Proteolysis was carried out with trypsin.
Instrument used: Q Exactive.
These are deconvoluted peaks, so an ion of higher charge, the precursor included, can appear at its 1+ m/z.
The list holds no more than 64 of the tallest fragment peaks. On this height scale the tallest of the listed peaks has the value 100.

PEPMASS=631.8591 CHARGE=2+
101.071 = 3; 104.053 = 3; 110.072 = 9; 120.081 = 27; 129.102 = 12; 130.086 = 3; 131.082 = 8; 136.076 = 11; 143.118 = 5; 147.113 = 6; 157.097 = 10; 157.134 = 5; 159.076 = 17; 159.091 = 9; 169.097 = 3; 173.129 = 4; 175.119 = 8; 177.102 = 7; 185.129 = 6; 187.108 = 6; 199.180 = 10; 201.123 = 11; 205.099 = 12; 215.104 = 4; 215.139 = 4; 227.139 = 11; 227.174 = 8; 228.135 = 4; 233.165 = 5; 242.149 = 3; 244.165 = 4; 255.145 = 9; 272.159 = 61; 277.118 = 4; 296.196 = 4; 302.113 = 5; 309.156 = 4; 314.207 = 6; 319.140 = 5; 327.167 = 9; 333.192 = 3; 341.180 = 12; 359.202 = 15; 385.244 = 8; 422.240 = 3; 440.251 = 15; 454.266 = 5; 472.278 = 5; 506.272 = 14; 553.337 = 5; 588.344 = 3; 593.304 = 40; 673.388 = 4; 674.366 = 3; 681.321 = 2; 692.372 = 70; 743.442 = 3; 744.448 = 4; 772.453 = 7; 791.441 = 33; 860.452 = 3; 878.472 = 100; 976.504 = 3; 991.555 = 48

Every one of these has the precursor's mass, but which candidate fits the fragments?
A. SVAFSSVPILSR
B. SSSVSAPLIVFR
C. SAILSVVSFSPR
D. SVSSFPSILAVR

C fits best. Series b and y, matched ions: 3 for A, 2 for B, 12 for C and 3 for D.

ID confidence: high, 99%
What each peak is:
- 120.08: Imm-F
- 131.08: a2
- 157.13: internal AI-CO
- 159.08: b2
- 169.10: internal SV-H2O
- 173.13: internal LS-CO
- 175.12: y1
- 185.13: internal AI
- 187.11: internal SV
- 199.18: internal IL-CO
- 201.12: internal LS
- 227.17: internal IL
- 244.17: a3
- 255.15: y2-NH3
- 272.16: b3
- 296.20: internal ILS-H2O
- 314.21: internal ILS
- 359.20: y3
- 385.24: b4
- 454.27: b5-H2O
- 472.28: b5
- 506.27: y4
- 553.34: b6-H2O
- 588.34: y11²⁺
- 593.30: y5
- 674.37: y6-H2O
- 692.37: y6
- 791.44: y7
- 878.47: y8